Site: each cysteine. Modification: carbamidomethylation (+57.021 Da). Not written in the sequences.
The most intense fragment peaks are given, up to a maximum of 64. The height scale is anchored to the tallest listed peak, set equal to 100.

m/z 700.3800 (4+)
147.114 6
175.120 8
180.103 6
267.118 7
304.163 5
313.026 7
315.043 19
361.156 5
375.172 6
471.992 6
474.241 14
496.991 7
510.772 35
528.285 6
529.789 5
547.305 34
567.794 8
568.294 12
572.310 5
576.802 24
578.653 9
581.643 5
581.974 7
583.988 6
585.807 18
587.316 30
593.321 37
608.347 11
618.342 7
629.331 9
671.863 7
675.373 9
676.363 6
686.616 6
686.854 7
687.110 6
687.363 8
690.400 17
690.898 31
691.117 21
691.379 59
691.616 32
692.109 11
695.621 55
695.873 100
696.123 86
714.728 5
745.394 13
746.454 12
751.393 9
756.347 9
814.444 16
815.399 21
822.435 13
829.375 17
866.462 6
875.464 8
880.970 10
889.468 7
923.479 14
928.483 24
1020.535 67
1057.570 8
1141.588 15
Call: [Carbamyl]-SRTLEGKLKDPEKGPVPTFQPFQR
P(correct): 80%
Assignments:
- y1, 175.120
- y4, 547.305
- y5, 675.373
- y6, 822.435
- y7, 923.479
- y8, 1020.535
- y8++, 510.772
- y14++, 814.444
- y15+++, 581.643
- b14+++, 528.285
- b23+++, 875.464
- precursor-H2O++++, 695.873
- precursor-NH3++++, 696.123
- internal-PTFQ, 474.241
- internal-PEKGPV, 608.347
- y15+++ isotope, 581.974

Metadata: The material is from Homo sapiens. The digestion used trypsin. Ion dissociation was performed by HCD.